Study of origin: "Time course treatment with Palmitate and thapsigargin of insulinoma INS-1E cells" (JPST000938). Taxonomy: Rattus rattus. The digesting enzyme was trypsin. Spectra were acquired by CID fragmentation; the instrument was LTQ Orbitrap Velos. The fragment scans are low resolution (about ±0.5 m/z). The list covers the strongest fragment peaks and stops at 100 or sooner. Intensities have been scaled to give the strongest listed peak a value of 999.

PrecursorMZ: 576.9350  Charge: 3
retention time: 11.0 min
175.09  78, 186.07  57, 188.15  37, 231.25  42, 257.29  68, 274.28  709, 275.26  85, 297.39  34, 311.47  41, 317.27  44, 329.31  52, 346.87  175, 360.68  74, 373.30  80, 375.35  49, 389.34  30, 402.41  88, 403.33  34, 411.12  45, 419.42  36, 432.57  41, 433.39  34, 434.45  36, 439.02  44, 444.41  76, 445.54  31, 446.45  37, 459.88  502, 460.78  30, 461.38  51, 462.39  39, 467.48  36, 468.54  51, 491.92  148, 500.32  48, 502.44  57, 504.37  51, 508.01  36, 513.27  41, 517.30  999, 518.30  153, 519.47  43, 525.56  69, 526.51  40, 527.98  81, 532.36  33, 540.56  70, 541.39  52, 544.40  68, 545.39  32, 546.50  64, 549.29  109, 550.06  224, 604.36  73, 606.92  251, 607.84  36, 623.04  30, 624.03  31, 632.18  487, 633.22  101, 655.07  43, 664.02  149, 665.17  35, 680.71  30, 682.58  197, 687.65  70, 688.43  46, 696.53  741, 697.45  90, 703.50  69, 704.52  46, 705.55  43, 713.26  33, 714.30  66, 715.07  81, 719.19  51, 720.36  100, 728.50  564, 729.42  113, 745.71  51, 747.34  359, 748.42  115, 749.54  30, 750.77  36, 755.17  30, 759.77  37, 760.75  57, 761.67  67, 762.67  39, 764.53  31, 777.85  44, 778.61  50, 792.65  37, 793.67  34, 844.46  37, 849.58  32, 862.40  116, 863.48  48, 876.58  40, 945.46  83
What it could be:
1. [iTRAQ8plex]-RC[Carbamidomethyl]VM[Oxidation]DDDNEVR (99%)
Mods: an iTRAQ 8-plex tag on the N-terminus, carbamidomethylation on C2 and oxidation on M4
Precursor error: -2.4 ppm
Share of listed intensity explained: 45%
Cleavages seen: 9 of 10
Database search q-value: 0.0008
Precursor neutral mass: 1727.783 Da
Residues the ladder does not order: C2-V3
Ion assignments: y4 (517.30); y2 (274.28); b9++ (728.50); y5 (632.18); y6 (747.34); b7++ (606.92); y4 M+1 (518.30); b8++ (664.02); b5++ (491.92); y7 (862.40); y6 M+1 (748.42); b6++ (549.29); y5 M+1 (633.22); b3 (720.36); y1 (175.09); b2-NH3 (604.36); b1 (461.38); y7 M+1 (863.48)